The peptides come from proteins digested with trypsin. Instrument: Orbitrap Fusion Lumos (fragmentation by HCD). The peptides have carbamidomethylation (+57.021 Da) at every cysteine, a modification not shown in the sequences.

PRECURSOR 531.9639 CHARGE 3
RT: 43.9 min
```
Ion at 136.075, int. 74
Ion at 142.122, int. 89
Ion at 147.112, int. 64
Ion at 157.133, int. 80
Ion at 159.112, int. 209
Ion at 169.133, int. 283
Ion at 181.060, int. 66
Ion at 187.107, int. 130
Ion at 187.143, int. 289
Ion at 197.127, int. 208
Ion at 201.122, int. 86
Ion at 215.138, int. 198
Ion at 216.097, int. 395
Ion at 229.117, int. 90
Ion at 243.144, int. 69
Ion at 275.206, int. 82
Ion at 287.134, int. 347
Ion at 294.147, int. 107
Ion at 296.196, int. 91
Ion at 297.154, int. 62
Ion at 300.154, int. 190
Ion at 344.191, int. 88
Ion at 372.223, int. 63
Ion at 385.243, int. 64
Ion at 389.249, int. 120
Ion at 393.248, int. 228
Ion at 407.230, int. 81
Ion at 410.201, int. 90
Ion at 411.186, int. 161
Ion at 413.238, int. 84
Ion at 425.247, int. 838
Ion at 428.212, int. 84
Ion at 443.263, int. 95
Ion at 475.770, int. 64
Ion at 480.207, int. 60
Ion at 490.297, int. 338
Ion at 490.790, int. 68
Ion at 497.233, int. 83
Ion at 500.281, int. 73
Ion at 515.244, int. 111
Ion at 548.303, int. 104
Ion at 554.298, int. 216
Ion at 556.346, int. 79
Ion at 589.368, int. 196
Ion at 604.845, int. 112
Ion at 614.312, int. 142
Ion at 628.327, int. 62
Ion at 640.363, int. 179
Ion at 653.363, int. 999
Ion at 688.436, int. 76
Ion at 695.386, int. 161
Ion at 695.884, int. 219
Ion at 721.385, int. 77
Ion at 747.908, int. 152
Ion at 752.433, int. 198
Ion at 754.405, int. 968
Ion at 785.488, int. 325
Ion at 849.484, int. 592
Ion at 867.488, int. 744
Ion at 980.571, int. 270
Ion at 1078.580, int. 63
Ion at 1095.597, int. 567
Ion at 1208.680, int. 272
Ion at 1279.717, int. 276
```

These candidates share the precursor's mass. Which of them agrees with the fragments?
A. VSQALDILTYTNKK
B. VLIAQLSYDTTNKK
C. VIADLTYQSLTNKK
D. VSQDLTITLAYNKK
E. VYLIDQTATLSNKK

It's A: VSQALDILTYTNKK. Totals of matched b and y ions: 18 for A, 5 for B, 5 for C, 7 for D and 5 for E.

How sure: 0.99
Marked peaks: [(136.08, "immonium Y"), (147.11, "y1"), (159.11, "a2"), (187.11, "b2"), (187.14, "internal LT-CO"), (197.13, "internal LT-H2O"), (201.12, "internal LD-CO"), (215.14, "internal LT"), (216.10, "internal SQ"), (229.12, "internal LD"), (243.14, "internal NK"), (275.21, "y2"), (287.13, "internal SQA"), (297.15, "b3-H2O"), (300.15, "internal ALD"), (344.19, "internal TNK"), (372.22, "y3-NH3"), (389.25, "y3"), (413.24, "internal ALDI"), (425.25, "y7-H2O++"), (428.21, "internal QALD"), (480.21, "internal TYTN"), (490.30, "y4"), (490.79, "y8++"), (548.30, "y9++"), (604.85, "y10++"), (614.31, "b6"), (640.36, "y11++"), (653.36, "y5"), (695.39, "y12-H2O++"), (695.88, "y12-NH3++"), (747.91, "y13++"), (754.41, "y6"), (849.48, "y7-H2O"), (867.49, "y7"), (980.57, "y8"), (1078.58, "y9-NH3"), (1095.60, "y9"), (1208.68, "y10"), (1279.72, "y11")]